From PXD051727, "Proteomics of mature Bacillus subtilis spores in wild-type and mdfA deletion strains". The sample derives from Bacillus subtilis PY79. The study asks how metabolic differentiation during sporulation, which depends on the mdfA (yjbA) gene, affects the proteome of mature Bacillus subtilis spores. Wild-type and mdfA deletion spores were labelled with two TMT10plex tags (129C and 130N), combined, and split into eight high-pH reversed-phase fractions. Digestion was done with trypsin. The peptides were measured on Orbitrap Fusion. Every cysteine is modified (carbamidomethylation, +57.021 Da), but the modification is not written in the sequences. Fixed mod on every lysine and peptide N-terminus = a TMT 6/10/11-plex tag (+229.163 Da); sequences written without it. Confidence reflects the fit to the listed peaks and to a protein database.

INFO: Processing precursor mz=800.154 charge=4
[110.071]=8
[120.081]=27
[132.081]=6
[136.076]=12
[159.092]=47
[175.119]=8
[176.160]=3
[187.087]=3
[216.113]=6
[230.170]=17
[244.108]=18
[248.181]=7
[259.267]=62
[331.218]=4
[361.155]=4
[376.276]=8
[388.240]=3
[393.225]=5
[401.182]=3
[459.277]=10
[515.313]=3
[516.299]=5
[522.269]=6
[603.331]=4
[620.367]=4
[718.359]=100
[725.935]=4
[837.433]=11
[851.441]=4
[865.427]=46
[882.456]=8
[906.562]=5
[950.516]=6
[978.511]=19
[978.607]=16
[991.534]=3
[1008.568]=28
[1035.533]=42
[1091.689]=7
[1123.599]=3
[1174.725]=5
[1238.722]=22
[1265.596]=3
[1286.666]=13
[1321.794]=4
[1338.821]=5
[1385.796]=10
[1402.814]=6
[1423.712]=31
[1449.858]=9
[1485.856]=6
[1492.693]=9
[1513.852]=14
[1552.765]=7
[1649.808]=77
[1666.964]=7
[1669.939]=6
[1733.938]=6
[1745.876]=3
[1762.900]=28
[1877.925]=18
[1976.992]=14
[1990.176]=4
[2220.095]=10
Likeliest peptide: TGAGSDFLGWVDLPEHYDKEEFAR, 99%
Modified residues: only the fixed ones
Formula: C140[13C]8H215N33[15N]2O44
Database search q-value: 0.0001
Species: Bacillus subtilis
Residues whose order the peaks leave open: K19-E20, F22-A23
Labelled peaks: imm H at 110.07, imm F at 120.08, imm Y at 136.08, imm W at 159.09, y1 at 175.12, int(GW-28) at 216.11, cleaved tag at 230.17, int(GW) at 244.11, b1 at 331.22, b2 at 388.24, y3 at 393.23, int(WVD) at 401.18, b3 at 459.28, b4 at 516.30, y4 at 522.27, b5 at 603.33, b6 at 718.36, a7 at 837.43, b7 at 865.43, a8 at 950.52, b8 at 978.51, y6-17 at 991.53, y6 at 1008.57, b9 at 1035.53, y7 at 1123.60, y8 at 1286.67, y9 at 1423.71, y10 at 1552.77, y11 at 1649.81, y12-17 at 1745.88, y12 at 1762.90, y13 at 1877.93, y14 at 1976.99, y16 at 2220.10